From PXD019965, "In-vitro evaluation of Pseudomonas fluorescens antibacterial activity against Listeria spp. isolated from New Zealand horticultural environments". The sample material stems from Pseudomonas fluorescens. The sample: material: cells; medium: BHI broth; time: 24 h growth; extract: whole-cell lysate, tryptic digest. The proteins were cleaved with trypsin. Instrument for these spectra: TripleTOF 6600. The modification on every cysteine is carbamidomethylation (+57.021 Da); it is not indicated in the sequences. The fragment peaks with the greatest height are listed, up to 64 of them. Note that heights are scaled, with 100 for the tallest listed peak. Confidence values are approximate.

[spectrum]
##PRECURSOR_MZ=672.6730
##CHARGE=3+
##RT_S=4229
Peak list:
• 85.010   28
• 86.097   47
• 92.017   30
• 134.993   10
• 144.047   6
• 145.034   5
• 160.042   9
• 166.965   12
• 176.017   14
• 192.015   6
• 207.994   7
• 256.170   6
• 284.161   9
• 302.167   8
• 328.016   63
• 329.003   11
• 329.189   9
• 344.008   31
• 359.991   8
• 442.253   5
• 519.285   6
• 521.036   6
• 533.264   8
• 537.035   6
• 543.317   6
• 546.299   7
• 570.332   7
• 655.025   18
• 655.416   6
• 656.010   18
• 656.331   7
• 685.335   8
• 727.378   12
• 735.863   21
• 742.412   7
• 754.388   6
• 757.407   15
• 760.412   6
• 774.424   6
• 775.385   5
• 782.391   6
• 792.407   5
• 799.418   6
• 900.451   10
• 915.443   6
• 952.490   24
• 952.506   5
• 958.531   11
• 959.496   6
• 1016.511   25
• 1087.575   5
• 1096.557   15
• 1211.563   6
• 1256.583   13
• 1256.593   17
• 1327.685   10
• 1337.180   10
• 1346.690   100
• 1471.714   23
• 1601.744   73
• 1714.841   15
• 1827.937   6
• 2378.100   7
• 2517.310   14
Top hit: STLLMTLCGSPQAHSGSIR
Match probability: 0.99
Lower-ranked matches: -
Mods: only the fixed ones
Calculated mass: 2014.9928 Da
Share of listed intensity explained: 29%
Observed mass: 2014.997 Da
Assigned peaks: 1601.744 -> y15, 86.097 -> imm(L/I), 952.490 -> y9, 735.863 -> y14^2+, 1714.841 -> y16, 1096.557 -> y11, 1256.583 -> y12, 727.378 -> y7, 284.161 -> b3-H2O, 302.167 -> b3, 685.335 -> y13^2+, 742.412 -> b7-H2O, 546.299 -> b5, 1827.937 -> y17, 519.285 -> y5